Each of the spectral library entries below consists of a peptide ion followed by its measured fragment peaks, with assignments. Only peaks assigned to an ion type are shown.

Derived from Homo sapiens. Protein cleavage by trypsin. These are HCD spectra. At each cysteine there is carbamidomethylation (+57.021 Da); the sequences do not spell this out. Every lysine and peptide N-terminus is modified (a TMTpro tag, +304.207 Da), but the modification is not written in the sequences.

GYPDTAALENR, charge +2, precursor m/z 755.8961
112.087 73 immonium R-NH3
158.092 83 y1-NH3
175.119 999 y1
289.162 150 y2
305.216 107 whole tag
362.237 63 b1
525.300 89 b2
737.381 64 b4
774.409 327 y7
986.489 90 y9
1336.665 162 b10
Match confidence: 99%

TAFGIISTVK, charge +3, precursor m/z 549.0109
120.081 138 immonium F
161.092 25 internal ST-CO
171.076 24 internal ST-H2O
173.128 61 internal IS-CO
183.112 28 internal IS-H2O
189.087 20 internal ST
201.123 31 internal IS
305.215 44 whole tag
406.263 70 b1
451.321 550 y1
477.300 171 b2
596.372 22 a3
624.368 128 b3
651.436 122 y3
681.389 999 b4
720.455 17 y4-H2O
738.467 176 y4
766.478 142 a5
794.472 530 b5
851.550 26 y5
907.559 24 b6
Match confidence: 99%

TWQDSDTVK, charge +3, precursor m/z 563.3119
159.092 239 immonium W
217.082 57 internal DT
305.215 143 whole tag
406.263 460 b1
451.321 999 y1
550.389 257 y2
592.343 246 b2
651.435 144 y3
720.401 151 b3
835.425 175 b4
Match confidence: 99%